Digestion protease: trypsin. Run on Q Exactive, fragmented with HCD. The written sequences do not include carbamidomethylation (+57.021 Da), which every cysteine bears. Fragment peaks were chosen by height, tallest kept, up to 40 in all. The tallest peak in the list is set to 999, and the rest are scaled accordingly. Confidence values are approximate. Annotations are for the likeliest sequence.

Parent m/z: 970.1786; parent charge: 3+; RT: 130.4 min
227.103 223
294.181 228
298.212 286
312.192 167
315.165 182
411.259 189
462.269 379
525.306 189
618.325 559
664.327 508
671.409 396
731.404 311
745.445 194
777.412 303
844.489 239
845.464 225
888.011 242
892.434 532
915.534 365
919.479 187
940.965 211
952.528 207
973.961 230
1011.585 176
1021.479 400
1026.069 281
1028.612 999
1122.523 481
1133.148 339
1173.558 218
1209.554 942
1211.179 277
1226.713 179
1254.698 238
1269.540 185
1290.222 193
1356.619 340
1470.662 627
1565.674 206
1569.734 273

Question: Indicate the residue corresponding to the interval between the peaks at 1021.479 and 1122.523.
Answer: Here the gap is 101.044, a match for threonine (T) with its residue mass of 101.048.

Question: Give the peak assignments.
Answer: 462.27 is y4+ | 664.33 is y6+ | 777.41 is y7+ | 892.43 is y8+ | 1021.48 is y9+ | 1122.52 is y10+ | 1209.55 is y11+ | 1356.62 is y12+ | 1470.66 is y13+ | 1569.73 is y14+ | 940.97 is y17++ | 298.21 is b3+ | 915.53 is b8+ | 1028.61 is b9+ | 1226.71 is b11+ | 1011.59 is b9-NH3+ | 294.18 is internal IPT-H2O | 312.19 is internal IPT | 411.26 is internal PTIV | 525.31 is internal PTIVN

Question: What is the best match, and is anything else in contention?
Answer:
#1 AIIIKDNFIPTIVNFSTEDISDSVTR: almost certain

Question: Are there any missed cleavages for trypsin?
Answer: The chain stayed uncut after K5, which makes 1.

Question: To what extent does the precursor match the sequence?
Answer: The computed m/z is 970.1816; the error is therefore -3.1 ppm.

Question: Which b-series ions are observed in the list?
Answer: b3, b8, b9 and b11.